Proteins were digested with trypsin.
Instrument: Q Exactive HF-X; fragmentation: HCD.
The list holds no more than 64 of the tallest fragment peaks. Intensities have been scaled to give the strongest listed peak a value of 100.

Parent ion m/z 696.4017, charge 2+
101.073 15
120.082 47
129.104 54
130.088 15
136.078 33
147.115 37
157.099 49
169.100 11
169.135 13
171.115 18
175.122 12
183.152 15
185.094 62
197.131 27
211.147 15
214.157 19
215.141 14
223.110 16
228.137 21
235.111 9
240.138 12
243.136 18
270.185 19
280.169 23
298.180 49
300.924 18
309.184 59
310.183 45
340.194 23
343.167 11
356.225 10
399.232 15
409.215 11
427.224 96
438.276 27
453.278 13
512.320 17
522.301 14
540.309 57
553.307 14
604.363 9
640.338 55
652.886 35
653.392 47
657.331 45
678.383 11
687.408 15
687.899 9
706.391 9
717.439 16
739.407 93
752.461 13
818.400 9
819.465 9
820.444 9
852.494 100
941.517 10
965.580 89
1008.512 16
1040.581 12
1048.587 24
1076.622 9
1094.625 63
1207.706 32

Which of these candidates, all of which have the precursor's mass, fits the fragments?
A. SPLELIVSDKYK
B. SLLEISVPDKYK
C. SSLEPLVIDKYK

Choose A, SPLELIVSDKYK. Counting the matched b and y ions gives 16 for A, 4 for B and 4 for C.

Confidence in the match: 0.99
Ions assigned:
* 147.115 = y1
* 310.183 = y2
* 438.276 = y3
* 553.307 = y4
* 640.338 = y5
* 739.407 = y6
* 852.494 = y7
* 965.580 = y8
* 1094.625 = y9
* 1207.706 = y10
* 604.363 = y10^2+
* 652.886 = y11^2+
* 185.094 = b2
* 298.180 = b3
* 427.224 = b4
* 540.309 = b5
* 653.392 = b6
* 752.461 = b7
* 129.104 = y1-18
* 130.088 = y1-17
* 1076.622 = y9-18
* 280.169 = b3-18
* 409.215 = b4-18
* 522.301 = b5-18
* 157.099 = a2
* 270.185 = a3
* 183.152 = internal-PL-28
* 211.147 = internal-PL
* 215.141 = internal-LE-28
* 243.136 = internal-LE
* 340.194 = internal-PLE
* 356.225 = internal-LEL
* 453.278 = internal-PLEL
* 136.078 = immonium Y